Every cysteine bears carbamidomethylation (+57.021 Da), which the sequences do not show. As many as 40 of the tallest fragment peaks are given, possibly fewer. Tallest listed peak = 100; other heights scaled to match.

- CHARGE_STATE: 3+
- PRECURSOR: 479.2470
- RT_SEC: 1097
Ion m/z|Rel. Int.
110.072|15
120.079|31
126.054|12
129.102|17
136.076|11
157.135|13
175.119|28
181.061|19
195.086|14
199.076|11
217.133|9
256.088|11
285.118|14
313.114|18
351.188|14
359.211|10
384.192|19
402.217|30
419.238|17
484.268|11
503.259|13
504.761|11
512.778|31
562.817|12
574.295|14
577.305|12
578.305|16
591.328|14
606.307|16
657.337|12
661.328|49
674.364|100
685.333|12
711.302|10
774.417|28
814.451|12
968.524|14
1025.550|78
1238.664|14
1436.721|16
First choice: [-17.0265]-QSGGVGHRPSAPFR
Confidence: near certain, 99%
Modified residues: cyclisation to pyroglutamate on the N-terminus
Molecular formula: C62H94N22O18
Theoretical neutral mass: 1434.7116 Da
Error: +5.2 ppm
Explained intensity: 47%
Bond coverage: 8 of 13
Organism: Oryctolagus cuniculus
Observed mass: 1434.719 Da
Fragment ions: 110.07 -> imm H | 120.08 -> imm F | 175.12 -> y1+ | 181.06 -> b2-H2O+ | 195.09 -> internal GH | 256.09 -> b3+ | 285.12 -> a4+ | 313.11 -> b4+ | 351.19 -> internal GHR | 402.22 -> y3-NH3+ | 419.24 -> y3+ | 484.27 -> y8++ | 512.78 -> y9++ | 577.31 -> y5+ | 657.34 -> y6-NH3+ | 674.36 -> y6+

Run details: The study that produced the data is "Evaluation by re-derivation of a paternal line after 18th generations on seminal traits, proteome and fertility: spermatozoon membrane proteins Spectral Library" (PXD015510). Sample from Oryctolagus cuniculus cuniculus. Protease: trypsin. Measured on TripleTOF 5600.